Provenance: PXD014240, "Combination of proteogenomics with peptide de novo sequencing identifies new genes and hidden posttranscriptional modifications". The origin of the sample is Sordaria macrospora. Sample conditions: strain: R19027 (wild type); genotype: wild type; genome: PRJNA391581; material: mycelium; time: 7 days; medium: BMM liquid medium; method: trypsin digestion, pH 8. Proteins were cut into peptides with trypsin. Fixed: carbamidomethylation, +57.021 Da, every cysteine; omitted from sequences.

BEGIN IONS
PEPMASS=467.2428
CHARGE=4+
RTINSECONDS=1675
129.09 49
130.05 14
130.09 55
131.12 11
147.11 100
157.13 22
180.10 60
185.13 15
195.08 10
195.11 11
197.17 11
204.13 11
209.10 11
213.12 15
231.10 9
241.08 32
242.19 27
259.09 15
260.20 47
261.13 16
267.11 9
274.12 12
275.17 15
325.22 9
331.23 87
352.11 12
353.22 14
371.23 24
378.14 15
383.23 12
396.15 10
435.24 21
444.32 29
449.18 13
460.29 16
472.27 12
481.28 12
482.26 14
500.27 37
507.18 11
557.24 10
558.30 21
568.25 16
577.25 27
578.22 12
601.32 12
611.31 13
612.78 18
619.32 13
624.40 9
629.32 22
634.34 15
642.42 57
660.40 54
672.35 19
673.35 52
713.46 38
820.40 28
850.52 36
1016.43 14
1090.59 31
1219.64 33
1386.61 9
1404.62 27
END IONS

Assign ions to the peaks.
147.11 y1, 260.20 y2, 331.23 y3, 444.32 y4, 642.42 y6, 713.46 y7, 850.52 y8, 619.32 y11^2, 242.19 b2, 371.23 b3, 500.27 b4, 629.32 b5, 1016.43 b8, 577.25 b9^2, 612.78 b10^2, 130.09 y1-17, 624.40 y6-18, 481.28 y9-18^2, 1090.59 y10-18, 1219.64 y11-18, 353.22 b3-18, 482.26 b4-18, 611.31 b5-18, 568.25 b9-18^2, 1404.62 b12-18, 472.27 a4, 601.32 a5, 157.13 internal IA-28, 185.13 internal IA, 209.10 internal HA, 231.10 internal EE-28, 241.08 internal EE-18, 259.09 internal EE, 267.11 internal EH, 378.14 internal EEH-18, 383.23 internal APTI, 396.15 internal EEH

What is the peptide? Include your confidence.
KIEEEEEEHAPTIALK - 99%

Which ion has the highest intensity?
Identity of m/z 147.11: y1 - the last residue (K), charge 1+.

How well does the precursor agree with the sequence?
The error is +0.1 ppm, given a calculated m/z of 467.2427.